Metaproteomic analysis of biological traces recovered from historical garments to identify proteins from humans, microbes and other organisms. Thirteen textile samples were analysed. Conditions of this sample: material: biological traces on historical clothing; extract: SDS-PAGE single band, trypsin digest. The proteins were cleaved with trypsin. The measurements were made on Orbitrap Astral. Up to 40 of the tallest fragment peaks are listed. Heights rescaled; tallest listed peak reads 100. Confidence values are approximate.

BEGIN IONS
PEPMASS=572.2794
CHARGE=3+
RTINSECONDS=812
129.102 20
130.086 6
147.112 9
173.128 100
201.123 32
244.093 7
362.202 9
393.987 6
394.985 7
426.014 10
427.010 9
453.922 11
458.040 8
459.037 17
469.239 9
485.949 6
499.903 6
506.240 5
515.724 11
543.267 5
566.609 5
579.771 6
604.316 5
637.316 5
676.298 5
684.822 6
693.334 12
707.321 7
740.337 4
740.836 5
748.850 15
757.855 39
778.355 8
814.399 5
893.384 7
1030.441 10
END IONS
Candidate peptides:
1) SLENLKHDASEESQK (prob. 0.99)
Chemical formula: C70H115N21O29 | Theoretical neutral mass: 1713.8170 Da | Intensity explained: 74% | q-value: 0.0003 | Neutral mass: 1713.816 Da
Assignments:
| m/z | ion |
|---|---|
| 129.102 | y1-H2O |
| 130.086 | y1-NH3 |
| 147.112 | y1 |
| 173.128 | a2 |
| 201.123 | b2 |
| 244.093 | internal EN |
| 362.202 | y3 |
| 469.239 | b8 2+ |
| 515.724 | y9 2+ |
| 543.267 | y14 3+ |
| 579.771 | y10 2+ |
| 684.822 | y12-NH3 2+ |
| 693.334 | y12 2+ |
| 707.321 | y6 |
| 748.850 | y13-H2O 2+ |
| 757.855 | y13 2+ |
| 778.355 | y7 |
| 814.399 | y14 2+ |
| 893.384 | y8 |
| 1030.441 | y9 |